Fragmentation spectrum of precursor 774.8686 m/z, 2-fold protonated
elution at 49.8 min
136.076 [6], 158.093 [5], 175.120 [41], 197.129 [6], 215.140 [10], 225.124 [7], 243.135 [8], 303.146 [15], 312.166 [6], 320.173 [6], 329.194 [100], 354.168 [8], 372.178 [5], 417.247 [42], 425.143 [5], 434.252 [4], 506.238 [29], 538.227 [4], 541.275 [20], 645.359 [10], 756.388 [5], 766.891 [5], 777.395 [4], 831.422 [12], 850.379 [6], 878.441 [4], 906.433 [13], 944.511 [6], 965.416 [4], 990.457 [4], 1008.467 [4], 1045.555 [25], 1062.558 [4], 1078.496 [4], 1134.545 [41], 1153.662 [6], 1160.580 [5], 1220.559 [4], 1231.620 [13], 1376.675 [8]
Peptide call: ELEVLDGHDPDPGR (99%)
Modified residues: none | Monoisotopic mass: 1547.7216 Da | Precursor mass error: +0.7 ppm | Measured neutral mass: 1547.723 Da | Stretches of unproven order: E1-L2, H8-D9, P10-D11, P12-G13
Fragment annotation:
175.120 → y1
329.194 → y3
541.275 → y5
850.379 → y8
965.416 → y9
1078.496 → y10
243.135 → b2
372.178 → b3
756.388 → b7
1008.467 → b9
158.093 → y1-NH3
312.166 → y3-NH3
225.124 → b2-H2O
354.168 → b3-H2O
990.457 → b9-H2O
215.140 → a2
425.143 → internal-DGHD

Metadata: Sample source (organism): Homo sapiens. Fragmentation was carried out by HCD.